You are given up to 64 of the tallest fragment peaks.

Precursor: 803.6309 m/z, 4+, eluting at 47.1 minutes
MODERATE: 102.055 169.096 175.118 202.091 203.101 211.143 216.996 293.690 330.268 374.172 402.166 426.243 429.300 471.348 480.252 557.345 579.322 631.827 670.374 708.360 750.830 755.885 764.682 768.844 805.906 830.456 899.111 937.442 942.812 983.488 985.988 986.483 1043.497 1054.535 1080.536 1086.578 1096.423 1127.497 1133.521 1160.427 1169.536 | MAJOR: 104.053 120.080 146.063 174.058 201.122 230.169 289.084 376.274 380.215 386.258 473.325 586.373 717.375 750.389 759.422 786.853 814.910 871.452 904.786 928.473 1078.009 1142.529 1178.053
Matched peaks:
y1+: 175.12
y4+: 480.25
y5+: 579.32
y6+: 708.36
y10+: 1086.58
y12++: 670.37
y13++: 750.39
y14++: 814.91
y15++: 871.45
y16++: 928.47
y17++: 985.99
y18++: 1043.50
y22+++: 937.44
b1+: 174.06
b2+: 289.08
b3+: 402.17
b4+: 759.42
b4++: 380.22
b5+: 830.46
y14-H2O++: 805.91
y19-H3PO4++: 1078.01
y20-H3PO4++: 1142.53
y21-H3PO4++: 1178.05
a1+: 146.06
a3+: 374.17
internal PA: 169.10
internal PI: 211.14
internal K(+229.16)A: 429.30
internal IK(+229.16): 471.35
internal DIK(+229.16): 586.37
imm E: 102.06
imm M: 104.05
imm F: 120.08
whole tag: 230.17
y17++ M+1: 986.48
First choice: (+42.01)-MDIK(+229.16)AES(+79.97)DDNLEC(+57.02)PRPAPIEVFASR, 99%
Modified residues: acetylation on the N-terminus, a TMT 6/10/11-plex tag on K4, phosphorylation on S7 and carbamidomethylation on C13
Chemical formula: C131[13C]4H217N35[15N]O48PS2
Explained intensity: 62%
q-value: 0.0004
From protein: Acid-sensing ion channel 1B isoform X2 (asic1b, A0A8M2B8J9)
Position in protein: 1-25
Species: Danio rerio
Precursor neutral mass: 3210.494 Da
Stretches of unproven order: E6-S7, P14-R15, P16-I19, F22-S24

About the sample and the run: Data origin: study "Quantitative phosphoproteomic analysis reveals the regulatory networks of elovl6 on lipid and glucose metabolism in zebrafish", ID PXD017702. Sample species: Danio rerio. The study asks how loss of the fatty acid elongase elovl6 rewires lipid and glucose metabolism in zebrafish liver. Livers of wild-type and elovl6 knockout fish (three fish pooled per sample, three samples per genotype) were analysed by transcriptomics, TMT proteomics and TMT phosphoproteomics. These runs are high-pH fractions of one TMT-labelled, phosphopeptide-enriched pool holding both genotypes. Conditions of this sample: material: liver; extract: IMAC phosphopeptide enrichment; tmt mix: wild type and elovl6 knockout livers. Cleavage enzyme: trypsin. Instrument and fragmentation method: Q Exactive Plus, HCD.